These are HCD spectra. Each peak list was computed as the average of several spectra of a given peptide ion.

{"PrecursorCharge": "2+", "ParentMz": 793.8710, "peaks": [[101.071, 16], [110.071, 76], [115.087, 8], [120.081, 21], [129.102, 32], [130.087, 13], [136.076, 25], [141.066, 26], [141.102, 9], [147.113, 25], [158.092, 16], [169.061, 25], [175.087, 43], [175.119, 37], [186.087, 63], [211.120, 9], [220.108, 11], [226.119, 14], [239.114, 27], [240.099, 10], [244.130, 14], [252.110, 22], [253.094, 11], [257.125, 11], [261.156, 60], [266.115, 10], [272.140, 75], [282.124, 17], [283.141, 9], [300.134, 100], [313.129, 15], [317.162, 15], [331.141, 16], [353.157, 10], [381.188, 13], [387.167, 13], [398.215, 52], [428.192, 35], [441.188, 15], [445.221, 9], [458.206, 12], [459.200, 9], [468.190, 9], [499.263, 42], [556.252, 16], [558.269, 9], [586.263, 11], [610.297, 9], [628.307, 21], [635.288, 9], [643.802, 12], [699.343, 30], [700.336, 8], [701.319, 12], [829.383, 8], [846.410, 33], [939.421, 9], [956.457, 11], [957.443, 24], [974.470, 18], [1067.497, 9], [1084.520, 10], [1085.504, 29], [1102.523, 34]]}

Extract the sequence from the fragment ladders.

A precursor at m/z 793.8710 with charge 2+ means a neutral mass of 1585.727 Da.

y ions: C-terminus first, starting mass water plus a proton (19.018):
y1 147.113: +128.095 = K
y2 261.156: +114.043 = N
y3 398.215: +137.059 = H
y4 499.263: +101.048 = T
y5 628.307: +129.044 = E
y6 699.343: +71.036 = A
y7 846.410: +147.067 = F
y8 974.470: +128.060 = Q
y9 1102.523: +128.053 = Q
Difference between MH+ and the last y ion: 484.21 = an unassigned stretch

b fragments, read from the N-terminus, starting with one proton (1.007):
b2 186.087: +185.080 = a gap, perhaps A + N, or G + Q
b3 283.141: +97.054 = P

From b 283.141, y 1102.523 and the neutral mass: 202.08 = a gap, perhaps A + M, or C + V, or D + S, or T + T

These singly charged ions give only part of the sequence: <gap 185.080>P<gap 202.08>QQFAETHNK.

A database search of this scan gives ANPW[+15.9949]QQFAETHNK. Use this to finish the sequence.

185.080: AN, 185.080 by calculation
202.08: W[+15.9949], 202.074 by calculation
The peptide's calculated mass is 1585.727 Da.

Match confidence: firm, 99%
Peak labels: 147.113 y1 | 261.156 y2 | 398.215 y3 | 499.263 y4 | 628.307 y5 | 699.343 y6 | 846.410 y7 | 974.470 y8 | 1102.523 y9 | 186.087 b2 | 283.141 b3 | 129.102 y1-H2O | 130.087 y1-NH3 | 244.130 y2-NH3 | 381.188 y3-NH3 | 610.297 y5-H2O | 829.383 y7-NH3 | 956.457 y8-H2O | 957.443 y8-NH3 | 1084.520 y9-H2O | 1085.504 y9-NH3 | 643.802 y10-H2O 2+ | 169.061 b2-NH3 | 266.115 b3-NH3 | 468.190 b4-NH3 | 158.092 a2 | 211.120 TH-CO internal | 239.114 TH internal | 252.110 HN internal | 257.125 QQ internal | 272.140 PW[+15.9949]-CO internal | 300.134 PW[+15.9949] internal | 331.141 W[+15.9949]Q internal | 353.157 THN internal | 428.192 PW[+15.9949]Q internal | 459.200 W[+15.9949]QQ internal | 556.252 PW[+15.9949]QQ internal | 101.071 immonium Q | 110.071 immonium H | 120.081 immonium F | 700.336 y6 isotope